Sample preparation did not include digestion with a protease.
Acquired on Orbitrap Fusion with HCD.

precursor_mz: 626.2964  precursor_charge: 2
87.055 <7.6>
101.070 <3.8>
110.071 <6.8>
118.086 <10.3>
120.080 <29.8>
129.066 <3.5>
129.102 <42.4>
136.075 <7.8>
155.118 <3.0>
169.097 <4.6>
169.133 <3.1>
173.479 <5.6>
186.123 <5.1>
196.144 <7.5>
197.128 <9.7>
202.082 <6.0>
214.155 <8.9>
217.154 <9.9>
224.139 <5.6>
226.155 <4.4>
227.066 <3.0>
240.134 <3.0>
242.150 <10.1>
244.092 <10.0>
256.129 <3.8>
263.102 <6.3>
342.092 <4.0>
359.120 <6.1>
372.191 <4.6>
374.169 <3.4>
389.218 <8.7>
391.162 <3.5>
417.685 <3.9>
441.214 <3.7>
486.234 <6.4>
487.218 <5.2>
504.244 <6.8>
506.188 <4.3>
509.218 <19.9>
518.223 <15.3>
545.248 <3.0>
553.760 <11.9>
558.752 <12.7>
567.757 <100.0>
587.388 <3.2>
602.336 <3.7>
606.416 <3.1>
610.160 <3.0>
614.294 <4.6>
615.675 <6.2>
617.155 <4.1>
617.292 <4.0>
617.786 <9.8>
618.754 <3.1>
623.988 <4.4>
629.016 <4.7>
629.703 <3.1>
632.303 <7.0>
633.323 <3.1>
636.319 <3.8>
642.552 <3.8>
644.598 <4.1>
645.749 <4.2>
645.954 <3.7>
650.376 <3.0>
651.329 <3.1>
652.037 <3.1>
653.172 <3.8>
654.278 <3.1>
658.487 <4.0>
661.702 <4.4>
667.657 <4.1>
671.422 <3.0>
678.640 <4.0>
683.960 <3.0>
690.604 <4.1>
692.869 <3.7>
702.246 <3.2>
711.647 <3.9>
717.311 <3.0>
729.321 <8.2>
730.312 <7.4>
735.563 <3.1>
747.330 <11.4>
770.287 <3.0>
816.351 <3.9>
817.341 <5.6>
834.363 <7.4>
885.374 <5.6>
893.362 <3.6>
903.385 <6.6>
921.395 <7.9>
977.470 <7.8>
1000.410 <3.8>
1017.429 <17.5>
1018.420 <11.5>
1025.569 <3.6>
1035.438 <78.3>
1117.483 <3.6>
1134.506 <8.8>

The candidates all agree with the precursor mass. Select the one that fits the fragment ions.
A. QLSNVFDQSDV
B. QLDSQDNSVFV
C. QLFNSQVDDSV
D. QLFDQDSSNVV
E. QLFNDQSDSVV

D. Matched ions (b and y): 3 for A, 3 for B, 4 for C, 11 for D and 6 for E.

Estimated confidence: 0.99
What each peak is: 118.086 -> y1; 217.154 -> y2; 242.150 -> b2; 389.218 -> b3; 504.244 -> b4; 632.303 -> b5; 747.330 -> b6; 834.363 -> b7; 921.395 -> b8; 1035.438 -> b9; 1134.506 -> b10; 224.139 -> b2-H2O; 372.191 -> b3-NH3; 486.234 -> b4-H2O; 487.218 -> b4-NH3; 614.294 -> b5-H2O; 729.321 -> b6-H2O; 816.351 -> b7-H2O; 817.341 -> b7-NH3; 903.385 -> b8-H2O; 1017.429 -> b9-H2O; 1117.483 -> b10-NH3; 101.070 -> a1; 214.155 -> a2; 617.292 -> precursor-H2O++; 617.786 -> precursor-NH3++; 359.120 -> internal DQD; 391.162 -> internal FDQ; 506.188 -> internal FDQD; 87.055 -> imm. N; 120.080 -> imm. F